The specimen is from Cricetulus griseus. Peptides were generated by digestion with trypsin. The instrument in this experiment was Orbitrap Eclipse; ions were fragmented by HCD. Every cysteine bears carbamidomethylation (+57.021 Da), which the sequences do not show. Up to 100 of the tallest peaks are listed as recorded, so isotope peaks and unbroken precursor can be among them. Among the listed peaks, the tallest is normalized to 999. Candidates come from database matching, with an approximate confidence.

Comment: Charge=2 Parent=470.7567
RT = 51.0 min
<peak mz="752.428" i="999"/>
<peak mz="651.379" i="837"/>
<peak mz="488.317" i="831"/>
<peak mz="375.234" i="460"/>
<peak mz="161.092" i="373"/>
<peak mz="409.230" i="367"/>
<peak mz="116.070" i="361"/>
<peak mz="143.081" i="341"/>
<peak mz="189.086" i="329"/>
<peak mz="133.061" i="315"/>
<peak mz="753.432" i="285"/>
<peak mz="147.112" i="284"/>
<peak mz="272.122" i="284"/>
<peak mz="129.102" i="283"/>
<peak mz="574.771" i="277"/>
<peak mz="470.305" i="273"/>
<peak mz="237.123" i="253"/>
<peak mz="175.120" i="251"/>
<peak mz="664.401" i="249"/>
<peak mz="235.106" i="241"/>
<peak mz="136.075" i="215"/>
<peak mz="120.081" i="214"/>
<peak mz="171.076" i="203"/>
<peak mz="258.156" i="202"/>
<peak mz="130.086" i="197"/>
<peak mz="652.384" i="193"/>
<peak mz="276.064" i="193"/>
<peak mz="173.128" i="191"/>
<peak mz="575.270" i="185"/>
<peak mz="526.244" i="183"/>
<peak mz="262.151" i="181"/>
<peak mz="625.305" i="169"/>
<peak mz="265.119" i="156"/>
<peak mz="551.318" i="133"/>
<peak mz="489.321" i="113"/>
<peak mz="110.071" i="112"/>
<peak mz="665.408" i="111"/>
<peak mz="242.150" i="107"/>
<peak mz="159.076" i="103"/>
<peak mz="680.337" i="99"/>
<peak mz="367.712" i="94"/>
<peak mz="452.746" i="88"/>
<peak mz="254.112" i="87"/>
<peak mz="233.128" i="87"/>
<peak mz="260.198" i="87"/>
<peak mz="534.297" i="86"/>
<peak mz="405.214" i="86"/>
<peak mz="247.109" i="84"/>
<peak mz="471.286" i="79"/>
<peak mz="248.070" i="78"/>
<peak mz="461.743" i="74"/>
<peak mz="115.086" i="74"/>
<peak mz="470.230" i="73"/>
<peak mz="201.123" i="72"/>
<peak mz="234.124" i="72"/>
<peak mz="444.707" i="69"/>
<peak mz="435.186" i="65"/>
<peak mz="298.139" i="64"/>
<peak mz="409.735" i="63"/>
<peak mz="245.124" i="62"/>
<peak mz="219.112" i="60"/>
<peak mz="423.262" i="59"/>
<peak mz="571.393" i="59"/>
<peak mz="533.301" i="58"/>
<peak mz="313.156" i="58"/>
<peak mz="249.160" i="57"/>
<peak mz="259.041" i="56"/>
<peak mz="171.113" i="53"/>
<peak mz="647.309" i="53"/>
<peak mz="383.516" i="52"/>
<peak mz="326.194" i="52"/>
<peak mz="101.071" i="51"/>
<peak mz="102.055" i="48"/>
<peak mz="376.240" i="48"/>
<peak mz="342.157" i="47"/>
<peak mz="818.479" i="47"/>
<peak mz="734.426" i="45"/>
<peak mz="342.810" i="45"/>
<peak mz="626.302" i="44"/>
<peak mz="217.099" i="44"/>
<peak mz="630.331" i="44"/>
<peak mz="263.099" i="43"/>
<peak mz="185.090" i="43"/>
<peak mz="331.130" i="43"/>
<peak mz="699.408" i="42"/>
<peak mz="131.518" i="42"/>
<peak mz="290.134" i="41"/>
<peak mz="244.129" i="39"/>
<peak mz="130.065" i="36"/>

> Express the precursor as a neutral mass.
(m/z − 1.00728) × 2 = 939.499 Da.

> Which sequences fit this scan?
1) STTYLLSR [confident]

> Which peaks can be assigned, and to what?
- 136.075: imm Y
- 161.092: a2
- 171.076: b2-H2O
- 173.128: int LS-CO
- 175.120: y1
- 189.086: b2
- 201.123: int LS
- 237.123: int TY-CO
- 245.124: y2-NH3
- 247.109: int TY-H2O
- 262.151: y2
- 265.119: int TY
- 272.122: b3-H2O
- 290.134: b3
- 326.194: y5++
- 367.712: y6-H2O++
- 375.234: y3
- 376.240: y3 M+1
- 435.186: b4-H2O
- 470.305: y4-H2O
- 488.317: y4
- 489.321: y4 M+1
- 651.379: y5
- 652.384: y5 M+1
- 752.428: y6
- 753.432: y6 M+1

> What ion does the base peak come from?
The signal at m/z 752.428 corresponds to y6, namely the last 6 residues (TYLLSR), charge 1+.

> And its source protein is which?
Progranulin (Grn, A0A8C2QF35), residues 277 to 284.

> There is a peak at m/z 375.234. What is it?
What appears at m/z 375.234 is y3, namely the last 3 residues (LSR), charge 1+.